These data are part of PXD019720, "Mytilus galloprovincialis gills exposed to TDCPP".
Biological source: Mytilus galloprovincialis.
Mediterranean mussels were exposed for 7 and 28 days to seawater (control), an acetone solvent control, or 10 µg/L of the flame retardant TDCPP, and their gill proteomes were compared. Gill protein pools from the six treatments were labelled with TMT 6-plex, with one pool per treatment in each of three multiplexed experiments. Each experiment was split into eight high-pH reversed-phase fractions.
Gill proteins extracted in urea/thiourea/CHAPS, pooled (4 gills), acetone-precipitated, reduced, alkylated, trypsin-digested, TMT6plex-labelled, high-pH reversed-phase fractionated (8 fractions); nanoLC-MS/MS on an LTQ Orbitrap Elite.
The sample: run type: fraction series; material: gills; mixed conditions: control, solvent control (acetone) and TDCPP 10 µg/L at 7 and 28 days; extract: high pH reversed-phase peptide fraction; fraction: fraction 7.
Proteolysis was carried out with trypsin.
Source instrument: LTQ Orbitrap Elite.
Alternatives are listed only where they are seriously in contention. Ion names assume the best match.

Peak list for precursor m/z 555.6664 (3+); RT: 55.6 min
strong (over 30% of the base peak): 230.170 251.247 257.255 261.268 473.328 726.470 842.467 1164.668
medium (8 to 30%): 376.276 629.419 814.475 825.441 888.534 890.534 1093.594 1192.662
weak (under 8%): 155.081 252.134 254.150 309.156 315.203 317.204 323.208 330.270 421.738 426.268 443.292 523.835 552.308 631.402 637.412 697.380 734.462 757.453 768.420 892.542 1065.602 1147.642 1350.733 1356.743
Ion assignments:
- internal-GP, 155.081
- whole tag, 230.170
- internal-GPP, 252.134
- internal-PGV, 254.150
- internal-GPPG, 309.156
- y1, 376.276
- b7^2, 421.738
- b2-NH3, 426.268
- b2, 443.292
- y2, 473.328
- y4, 629.419
- b5-NH3, 697.380
- y5, 726.470
- b6-NH3, 768.420
- a7, 814.475
- b7-NH3, 825.441
- b7, 842.467
- a10, 1065.602
- b10, 1093.594
- a11, 1164.668
- b11, 1192.662
Candidates, best first: {"[TMT6plex]-GRPSSAGPPGVPK[TMT6plex]": "99%"}
Modified residues: a TMT 6/10/11-plex tag on the N-terminus and a TMT 6/10/11-plex tag on K13 | Formula: C68[13C]8H127N19[15N]2O20 | Theoretical neutral mass: 1663.9775 Da | Explained intensity: 61% | Bond coverage: 7 of 12 | Species: Mytilus galloprovincialis | Residues the ladder does not order: G1-R2, P3-G7